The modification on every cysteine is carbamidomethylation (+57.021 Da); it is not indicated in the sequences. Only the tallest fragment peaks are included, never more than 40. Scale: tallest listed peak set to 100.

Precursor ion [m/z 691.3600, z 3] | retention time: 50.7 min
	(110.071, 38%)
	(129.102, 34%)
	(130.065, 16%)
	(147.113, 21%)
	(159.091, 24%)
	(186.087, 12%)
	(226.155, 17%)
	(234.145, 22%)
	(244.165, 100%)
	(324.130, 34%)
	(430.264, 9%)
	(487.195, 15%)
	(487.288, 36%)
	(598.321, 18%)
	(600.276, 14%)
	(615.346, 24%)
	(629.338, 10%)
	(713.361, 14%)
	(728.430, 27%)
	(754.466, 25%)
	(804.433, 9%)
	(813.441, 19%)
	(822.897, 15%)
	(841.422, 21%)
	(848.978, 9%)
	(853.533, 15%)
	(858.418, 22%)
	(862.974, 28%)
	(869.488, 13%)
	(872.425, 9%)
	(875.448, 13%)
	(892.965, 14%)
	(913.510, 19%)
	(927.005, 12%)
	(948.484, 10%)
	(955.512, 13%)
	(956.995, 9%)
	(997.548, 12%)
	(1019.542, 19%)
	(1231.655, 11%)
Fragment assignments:
ion	m/z
y1	147.113
y2	244.165
y8	869.488
y10	997.548
y12	1231.655
y17+++	629.338
b3	324.130
b4	487.195
b5	600.276
b6	713.361
b7	841.422
b15++	822.897
b16++	858.418
y1-H2O	129.102
y2-H2O	226.155
immonium H	110.071
immonium W	159.091
Hits:
#1 DAHYLLQPHGAPTWGAIPK, probability 0.99
Elemental formula: C97H142N26O25 | Error: -2.8 ppm | Backbone bonds with an ion: 12 of 18 | Source protein: Voltage-dependent T-type calcium channel subunit alpha (Cacna1g, Q5SUF7) | Location: 2103-2121 | Species: Mus musculus | Order taken from the database: D1-A2, P8-H9, G10-A11, P12-G15
Further peaks fit a co-eluting peptide: KLGLVGWVQNTDRGTVQGQLQGPVSK (4+), giving y2 234.145, y4 430.264, y5 487.288, y6 615.346, y7 728.430, b8 853.533, y9 913.510

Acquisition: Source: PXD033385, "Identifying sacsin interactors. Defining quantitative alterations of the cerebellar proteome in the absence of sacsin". Species listed for the study: Homo sapiens and Mus musculus. Conditions of this sample: strain: C57BL/6; material: cerebellum; genotype: wild type; extract: whole tissue lysate (8 M urea); method: Orbitrap Exploris 480. The digestion used trypsin. Spectra were acquired by HCD fragmentation.